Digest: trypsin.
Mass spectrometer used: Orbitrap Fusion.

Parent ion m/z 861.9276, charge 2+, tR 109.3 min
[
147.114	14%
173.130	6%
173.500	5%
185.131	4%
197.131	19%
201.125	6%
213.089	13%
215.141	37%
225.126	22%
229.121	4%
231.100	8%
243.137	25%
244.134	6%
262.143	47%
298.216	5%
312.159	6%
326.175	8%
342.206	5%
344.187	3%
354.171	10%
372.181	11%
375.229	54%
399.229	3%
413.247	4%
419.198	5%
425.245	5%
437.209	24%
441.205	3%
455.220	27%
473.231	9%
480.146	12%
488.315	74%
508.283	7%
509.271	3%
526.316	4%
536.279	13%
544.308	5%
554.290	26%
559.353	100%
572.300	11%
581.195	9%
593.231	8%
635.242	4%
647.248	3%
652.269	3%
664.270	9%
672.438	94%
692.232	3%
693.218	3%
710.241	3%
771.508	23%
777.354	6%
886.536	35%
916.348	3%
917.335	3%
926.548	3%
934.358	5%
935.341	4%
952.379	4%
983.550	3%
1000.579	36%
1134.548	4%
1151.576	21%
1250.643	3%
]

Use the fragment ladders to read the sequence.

The precursor ion (m/z 861.9276, charge 2+) has a neutral mass of 1721.841 Da.

y ladder from the C-terminus, baseline water + proton = 19.018:
y1 147.114: +128.096 = K
y2 262.143: +115.029 = D
y3 375.229: +113.086 = L/I
y4 488.315: +113.086 = L/I
y5 559.353: +71.038 = A
y6 672.438: +113.085 = L/I
y7 771.508: +99.070 = V
y8 886.536: +115.028 = D
y9 1000.579: +114.043 = N
y10 1151.576: +150.997 = C(+47.98)
y11 1250.643: +99.067 = V
The last y ion falls 472.20 short of MH+, which corresponds to a gap of unknown composition

Series: b; read from: N-terminus; start: a proton (1.007):
b2 243.137: +242.130 = tentatively E + L/I, or K + N, order unknown
b3 372.181: +129.044 = E
b4 473.231: +101.050 = T
b5 572.300: +99.069 = V

What the steps support is [gap 242.130]ETVC[Trioxidation]NDVLALLDK; they leave the rest open. L stands for leucine or isoleucine, which have the same mass.

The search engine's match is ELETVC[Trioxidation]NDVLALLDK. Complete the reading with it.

242.130: EL, 242.127 by calculation
Whole peptide: calculated 1721.839 Da, measured 1721.841.

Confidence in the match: fairly confident
Fragment ions: y1 147.114, int(TV-CO) 173.130, int(LA) 185.131, int(TV) 201.125, int(ET-H2O) 213.089, a2 215.141, b2-H2O 225.126, int(LD) 229.121, int(ET) 231.100, b2 243.137, y2-H2O 244.134, y2 262.143, int(LAL) 298.216, int(LLD) 342.206, a3 344.187, b3-H2O 354.171, b3 372.181, y3 375.229, int(DVLA) 399.229, int(ALLD) 413.247, b4-H2O 455.220, b4 473.231, int(VC[Trioxidation]ND) 480.146, y4 488.315, a5 544.308, b5-H2O 554.290, y5 559.353, b5 572.300, y6 672.438, y7 771.508, y8 886.536, b8-H2O 934.358, b8-NH3 935.341, y9-NH3 983.550, y9 1000.579, y10-NH3 1134.548, y10 1151.576, y11 1250.643